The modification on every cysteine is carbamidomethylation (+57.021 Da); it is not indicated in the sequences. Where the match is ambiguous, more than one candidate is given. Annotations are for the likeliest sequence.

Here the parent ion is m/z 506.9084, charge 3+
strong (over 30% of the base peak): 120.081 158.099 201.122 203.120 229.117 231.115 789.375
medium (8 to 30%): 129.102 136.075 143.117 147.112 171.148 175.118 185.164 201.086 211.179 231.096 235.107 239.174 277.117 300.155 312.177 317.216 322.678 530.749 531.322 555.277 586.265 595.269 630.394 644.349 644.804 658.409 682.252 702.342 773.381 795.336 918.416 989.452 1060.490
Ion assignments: 175.12 is y(1), 312.18 is y(2), 555.28 is y(4), 702.34 is y(5), 789.38 is y(6), 918.42 is y(7), 989.45 is y(8), 1060.49 is y(9), 530.75 is y(9)^2+, 595.27 is y(10)^2+, 644.80 is y(11)^2+, 231.12 is b(2), 586.27 is y(10)-18^2+, 203.12 is a(2), 201.09 is int EA, 201.12 is int VE-28, 229.12 is int VE, 235.11 is int SF, 300.16 is int VEA, 120.08 is imm. F
Ranking:
* MVVEAAESFGWHR [0.99]
Mods: none; Chemical formula: C68H99N19O19S; Calculated monoisotopic mass: 1517.7085 Da; Mass error: -3.4 ppm; Order not fixed by the main ion series: M1-V2, G10-W11

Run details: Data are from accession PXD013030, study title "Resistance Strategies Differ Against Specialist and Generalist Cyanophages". Sample details: organism: Synechococcus; treatment: cyanophage infection. Enzymatic digestion was performed using trypsin. MS/MS on Q Exactive, fragmentation by HCD.